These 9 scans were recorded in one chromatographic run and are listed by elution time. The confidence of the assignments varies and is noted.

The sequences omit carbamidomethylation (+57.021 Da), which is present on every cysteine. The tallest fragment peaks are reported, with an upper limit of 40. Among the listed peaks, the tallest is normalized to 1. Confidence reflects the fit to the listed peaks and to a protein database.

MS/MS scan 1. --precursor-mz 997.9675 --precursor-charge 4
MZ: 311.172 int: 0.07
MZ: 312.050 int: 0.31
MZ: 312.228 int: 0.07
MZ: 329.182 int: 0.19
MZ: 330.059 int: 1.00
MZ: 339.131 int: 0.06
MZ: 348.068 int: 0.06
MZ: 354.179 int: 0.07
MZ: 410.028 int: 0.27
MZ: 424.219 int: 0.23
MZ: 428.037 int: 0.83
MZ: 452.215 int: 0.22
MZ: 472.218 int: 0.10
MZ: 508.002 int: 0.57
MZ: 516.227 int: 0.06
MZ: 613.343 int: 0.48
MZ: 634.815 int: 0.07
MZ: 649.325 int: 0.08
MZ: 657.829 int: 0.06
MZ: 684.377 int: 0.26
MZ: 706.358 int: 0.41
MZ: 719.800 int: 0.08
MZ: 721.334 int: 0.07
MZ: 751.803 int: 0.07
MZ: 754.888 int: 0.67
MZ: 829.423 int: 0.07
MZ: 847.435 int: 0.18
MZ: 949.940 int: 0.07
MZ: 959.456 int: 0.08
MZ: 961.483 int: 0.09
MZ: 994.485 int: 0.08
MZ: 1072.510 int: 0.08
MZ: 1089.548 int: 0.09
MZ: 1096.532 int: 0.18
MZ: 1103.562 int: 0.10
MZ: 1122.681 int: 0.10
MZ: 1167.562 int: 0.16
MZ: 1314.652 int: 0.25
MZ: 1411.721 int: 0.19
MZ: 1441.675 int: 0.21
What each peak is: 613.343 is y6; 684.377 is y7 +A; 847.435 is y8 +Y; 424.219 is y8++; 961.483 is y9 +N; 1089.548 is y10 +Q; 1314.652 is y12 +PQ; 657.829 is y12++; 1411.721 is y13 +P; 706.358 is y13++; 754.888 is y14++ +P; 1072.510 is y10-NH3; 649.325 is y12-NH3++; 339.131 is b4-H3PO4; 452.215 is b5-H3PO4; 354.179 is internal QPQ
Candidate peptides:
#1 GS[+79.9663]DPIPGAEQYGRPQASAQPQYTPPPQQNYAPQAAAR at M+1: tentative
#2 GSDPIPGAEQY[+79.9663]GRPQASAQPQYTPPPQQNYAPQAAAR at M+1: speculative
#3 GSDPIPGAEQYGRPQAS[+79.9663]AQPQYTPPPQQNYAPQAAAR at M+1: speculative
#4 GSDPIPGAEQYGRPQASAQPQY[+79.9663]TPPPQQNYAPQAAAR at M+1: speculative

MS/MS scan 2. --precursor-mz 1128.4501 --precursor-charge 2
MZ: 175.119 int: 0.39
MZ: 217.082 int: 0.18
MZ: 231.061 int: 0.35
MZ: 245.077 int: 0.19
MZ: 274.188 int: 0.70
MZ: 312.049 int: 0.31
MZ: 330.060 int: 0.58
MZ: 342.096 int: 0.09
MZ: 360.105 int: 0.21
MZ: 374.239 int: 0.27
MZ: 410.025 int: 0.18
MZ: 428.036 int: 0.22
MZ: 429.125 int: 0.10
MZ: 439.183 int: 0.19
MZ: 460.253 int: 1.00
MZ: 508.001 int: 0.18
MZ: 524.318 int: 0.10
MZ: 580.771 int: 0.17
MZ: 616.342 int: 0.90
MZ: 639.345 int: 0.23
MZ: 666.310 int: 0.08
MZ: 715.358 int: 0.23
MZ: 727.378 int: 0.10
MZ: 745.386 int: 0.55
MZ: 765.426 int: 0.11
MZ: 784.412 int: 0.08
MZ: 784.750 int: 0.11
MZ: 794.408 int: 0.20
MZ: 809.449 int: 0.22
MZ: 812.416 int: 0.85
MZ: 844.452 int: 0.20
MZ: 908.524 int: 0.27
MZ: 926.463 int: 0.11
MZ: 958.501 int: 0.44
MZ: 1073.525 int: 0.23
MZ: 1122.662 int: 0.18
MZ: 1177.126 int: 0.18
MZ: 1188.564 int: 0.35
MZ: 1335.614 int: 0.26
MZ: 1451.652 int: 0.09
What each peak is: 175.119 is y1 +R; 274.188 is y2 +V; 460.253 is y4 +GE; 616.342 is y6 +GV; 745.386 is y7 +E; 844.452 is y8 +V; 958.501 is y9 +N; 1073.525 is y10 +D; 1335.614 is y12 +FD; 231.061 is b2 +DD; 360.105 is b3 +E; 727.378 is y7-H2O; 342.096 is b3-H2O; 429.125 is b4-H2O; 217.082 is internal ES; 245.077 is internal DE
Candidate peptides:
#1 DDESENDDFDDNVEGVGEVR at M+1: firm
Bonds covered: 11 of 19 | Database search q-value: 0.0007 | Species: Klebsiella pneumoniae

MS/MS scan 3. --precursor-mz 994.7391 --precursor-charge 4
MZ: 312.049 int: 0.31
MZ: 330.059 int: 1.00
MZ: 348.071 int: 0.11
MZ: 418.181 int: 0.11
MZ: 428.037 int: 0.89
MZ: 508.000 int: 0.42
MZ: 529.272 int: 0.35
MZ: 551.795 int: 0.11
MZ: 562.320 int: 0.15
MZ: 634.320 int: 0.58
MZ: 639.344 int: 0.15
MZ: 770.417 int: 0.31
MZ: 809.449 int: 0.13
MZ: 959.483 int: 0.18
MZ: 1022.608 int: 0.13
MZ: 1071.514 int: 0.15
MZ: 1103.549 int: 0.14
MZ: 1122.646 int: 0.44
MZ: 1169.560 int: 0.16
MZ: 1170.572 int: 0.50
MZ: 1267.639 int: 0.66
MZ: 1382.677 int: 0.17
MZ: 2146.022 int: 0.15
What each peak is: 562.320 is y5; 959.483 is y10; 1170.572 is y12 +PN; 1267.639 is y13 +P; 634.320 is y13++; 1169.560 is y23++; 639.344 is b7; 809.449 is b9 +GI; 1122.646 is b12 +VIT; 770.417 is b16-H3PO4++
Candidate peptides:
#1 KGGPLADGIVITPS[+79.9663]HNPPEDGGIKYNPPNGGPADTNVTK at M+1: tentative

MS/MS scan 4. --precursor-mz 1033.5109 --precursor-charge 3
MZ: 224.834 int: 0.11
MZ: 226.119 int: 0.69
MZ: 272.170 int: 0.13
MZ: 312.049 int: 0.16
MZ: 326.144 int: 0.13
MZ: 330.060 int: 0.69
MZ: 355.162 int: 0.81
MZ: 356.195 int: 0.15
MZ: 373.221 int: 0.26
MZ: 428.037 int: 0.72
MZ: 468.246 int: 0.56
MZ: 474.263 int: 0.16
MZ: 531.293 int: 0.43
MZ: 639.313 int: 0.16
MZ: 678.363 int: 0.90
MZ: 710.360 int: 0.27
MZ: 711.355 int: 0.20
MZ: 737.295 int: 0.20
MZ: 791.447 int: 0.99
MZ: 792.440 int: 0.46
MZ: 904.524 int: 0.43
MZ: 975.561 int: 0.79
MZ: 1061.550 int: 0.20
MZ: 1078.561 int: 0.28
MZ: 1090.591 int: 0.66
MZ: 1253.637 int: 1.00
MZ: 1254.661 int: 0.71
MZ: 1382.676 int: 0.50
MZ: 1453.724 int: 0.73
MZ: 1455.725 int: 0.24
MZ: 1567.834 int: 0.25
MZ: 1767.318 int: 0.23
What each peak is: 373.221 is y3 +PTR; 474.263 is y4 +T; 531.293 is y5 +G; 678.363 is y6 +F; 791.447 is y7 +I; 904.524 is y8 +I; 975.561 is y9 +A; 1090.591 is y10 +D; 1253.637 is y11 +Y; 1382.676 is y12 +E; 1453.724 is y13 +A; 737.295 is b7; 356.195 is y3-NH3; 639.313 is b7-H3PO4; 710.360 is b8-H3PO4; 1078.561 is b12-H3PO4; 226.119 is internal PQ; 355.162 is internal PQE; 468.246 is internal PQEL
Candidate peptides:
#1 AGGKT[+79.9663]QNAPVATPQELAEYDAIIFGTPTR at M+2: firm
Bonds covered: 12 of 28

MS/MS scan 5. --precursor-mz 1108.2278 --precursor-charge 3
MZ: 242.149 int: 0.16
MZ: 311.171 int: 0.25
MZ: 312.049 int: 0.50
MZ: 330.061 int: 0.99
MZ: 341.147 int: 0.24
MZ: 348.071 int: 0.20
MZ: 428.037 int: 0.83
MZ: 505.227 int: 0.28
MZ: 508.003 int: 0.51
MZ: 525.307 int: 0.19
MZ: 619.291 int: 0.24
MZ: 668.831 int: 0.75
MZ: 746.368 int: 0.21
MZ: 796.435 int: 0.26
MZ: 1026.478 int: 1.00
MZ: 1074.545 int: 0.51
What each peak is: 505.227 is y4; 746.368 is y7 +GAI; 1074.545 is y10 +SQL; 1026.478 is b9; 619.291 is b11++ +PN; 668.831 is b12++ +V; 242.149 is internal QL; 311.171 is internal PNV; 341.147 is internal PADG
Candidate peptides:
#1 DDVRPLNTDPNVLVM[+15.9949]PADGVISQLGAIENDK at M+1: tentative

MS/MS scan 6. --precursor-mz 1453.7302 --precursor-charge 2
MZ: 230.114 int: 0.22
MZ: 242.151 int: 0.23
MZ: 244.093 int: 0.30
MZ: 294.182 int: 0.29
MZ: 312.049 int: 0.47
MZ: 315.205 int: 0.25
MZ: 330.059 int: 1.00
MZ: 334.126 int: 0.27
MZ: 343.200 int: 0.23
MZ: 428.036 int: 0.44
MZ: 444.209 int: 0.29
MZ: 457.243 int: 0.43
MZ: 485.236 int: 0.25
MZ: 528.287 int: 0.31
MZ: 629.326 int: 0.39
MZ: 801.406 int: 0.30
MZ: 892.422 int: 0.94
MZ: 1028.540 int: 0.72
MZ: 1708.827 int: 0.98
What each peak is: 294.182 is y2 +FK; 457.243 is y3 +Y; 528.287 is y4 +A; 629.326 is y5 +T; 801.406 is y7 +TA; 1028.540 is y9 +LN; 230.114 is b3 +TAG; 343.200 is b4 +I; 315.205 is a4; 242.151 is internal AGI
Candidate peptides:
#1 TAGIQ[+0.9840]DVTYQTDQQTLILNTATAYFK at M+1: speculative
#2 TAGIQDVTYQTDQQTLILNTATAYFK at M+2: speculative
#3 TAGIQDVTYQ[+0.9840]TDQQTLILNTATAYFK at M+1: speculative
#4 TAGIQDVTYQTDQ[+0.9840]QTLILNTATAYFK at M+1: speculative

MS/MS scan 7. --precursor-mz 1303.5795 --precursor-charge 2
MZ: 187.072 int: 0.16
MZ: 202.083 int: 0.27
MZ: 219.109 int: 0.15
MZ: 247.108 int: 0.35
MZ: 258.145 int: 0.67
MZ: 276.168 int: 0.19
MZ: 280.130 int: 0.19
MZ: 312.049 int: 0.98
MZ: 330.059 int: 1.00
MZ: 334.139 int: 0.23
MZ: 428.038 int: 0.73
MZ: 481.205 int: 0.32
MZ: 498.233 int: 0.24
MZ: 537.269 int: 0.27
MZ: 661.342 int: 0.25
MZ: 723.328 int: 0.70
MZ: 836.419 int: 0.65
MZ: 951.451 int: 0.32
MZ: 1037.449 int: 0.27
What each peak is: 537.269 is y4; 723.328 is y6 +GE; 836.419 is y7 +L; 951.451 is y8 +D; 258.145 is y2-NH3; 202.083 is internal SGG; 334.139 is internal GEF
Candidate peptides:
#1 GASGGYSVGYDTYDLFDLGEFDQK at M+2: tentative

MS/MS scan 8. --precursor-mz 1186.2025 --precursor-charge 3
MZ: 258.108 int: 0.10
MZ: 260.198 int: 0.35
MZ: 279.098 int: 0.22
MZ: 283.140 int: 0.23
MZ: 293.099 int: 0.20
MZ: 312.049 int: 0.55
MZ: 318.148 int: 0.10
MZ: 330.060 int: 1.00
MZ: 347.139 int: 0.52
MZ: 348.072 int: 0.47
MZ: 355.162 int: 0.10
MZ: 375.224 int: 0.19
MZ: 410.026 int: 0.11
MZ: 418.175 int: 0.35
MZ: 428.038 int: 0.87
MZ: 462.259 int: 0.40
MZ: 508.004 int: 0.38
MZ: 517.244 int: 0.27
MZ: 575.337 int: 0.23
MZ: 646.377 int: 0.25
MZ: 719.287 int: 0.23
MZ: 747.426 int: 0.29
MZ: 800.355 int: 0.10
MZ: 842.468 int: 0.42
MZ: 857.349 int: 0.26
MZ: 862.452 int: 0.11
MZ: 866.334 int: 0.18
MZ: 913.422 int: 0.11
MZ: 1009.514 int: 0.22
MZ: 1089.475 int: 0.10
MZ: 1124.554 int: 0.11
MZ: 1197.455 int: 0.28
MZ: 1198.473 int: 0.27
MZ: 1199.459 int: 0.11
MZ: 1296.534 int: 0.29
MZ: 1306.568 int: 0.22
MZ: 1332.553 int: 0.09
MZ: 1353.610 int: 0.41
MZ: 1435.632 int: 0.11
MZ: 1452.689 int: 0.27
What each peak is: 260.198 is y2 +LK; 375.224 is y3 +D; 462.259 is y4 +S; 575.337 is y5 +L; 646.377 is y6 +A; 747.426 is y7 +T; 862.452 is y8 +D; 1009.514 is y9 +F; 1124.554 is y10 +D; 1353.610 is y12 +ND; 1452.689 is y13 +V; 347.139 is b3 +M[+15.9949]AQ; 418.175 is b4 +A; 517.244 is b5 +V; 1306.568 is b12; 857.349 is b15++ +EYD; 283.140 is b3-CH4SO; 279.098 is internal YD
Candidate peptides:
#1 M[+15.9949]AQAVAEMSHYAEYDYLIVNDDFDTALSDLK at M+2: firm
Bonds covered: 16 of 30 | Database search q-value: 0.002

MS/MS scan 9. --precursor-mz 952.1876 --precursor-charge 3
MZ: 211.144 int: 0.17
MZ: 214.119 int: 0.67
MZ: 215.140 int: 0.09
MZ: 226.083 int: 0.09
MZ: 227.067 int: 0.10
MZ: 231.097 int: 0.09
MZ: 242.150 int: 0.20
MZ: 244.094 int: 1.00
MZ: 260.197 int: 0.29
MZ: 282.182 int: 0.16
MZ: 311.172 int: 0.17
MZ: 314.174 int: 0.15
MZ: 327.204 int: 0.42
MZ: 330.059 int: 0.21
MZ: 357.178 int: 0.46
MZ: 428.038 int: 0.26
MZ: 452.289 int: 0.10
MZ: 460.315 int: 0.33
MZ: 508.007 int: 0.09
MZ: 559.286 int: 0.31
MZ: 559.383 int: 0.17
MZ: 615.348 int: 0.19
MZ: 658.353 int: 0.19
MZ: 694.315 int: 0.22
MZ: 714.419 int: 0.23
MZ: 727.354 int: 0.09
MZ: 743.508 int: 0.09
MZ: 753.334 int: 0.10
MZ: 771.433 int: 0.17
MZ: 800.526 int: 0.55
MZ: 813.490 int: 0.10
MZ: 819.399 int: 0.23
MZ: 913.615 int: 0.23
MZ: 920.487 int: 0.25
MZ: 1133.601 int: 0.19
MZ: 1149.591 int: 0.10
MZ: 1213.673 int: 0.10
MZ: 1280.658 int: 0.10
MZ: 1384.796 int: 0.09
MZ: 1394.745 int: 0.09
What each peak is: 559.286 is y5; 658.353 is y6 +V; 771.433 is y7 +L; 1213.673 is y11; 211.144 is b2 +PL; 452.289 is b4 +IQ; 615.348 is b5 +Y; 714.419 is b6 +V; 813.490 is b7 +V
Candidate peptides:
#1 PLIQYVVNECIAAGITEIVLVTHSSK: good
Error: +3.5 ppm | Bonds covered: 9 of 25 | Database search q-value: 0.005

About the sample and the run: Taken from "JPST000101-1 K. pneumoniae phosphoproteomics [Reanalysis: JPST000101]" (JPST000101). Organism(s): Klebsiella pneumoniae. Sample conditions: extract: phosphopeptide enrichment. For digestion, trypsin was used. Instrument = TripleTOF 5600.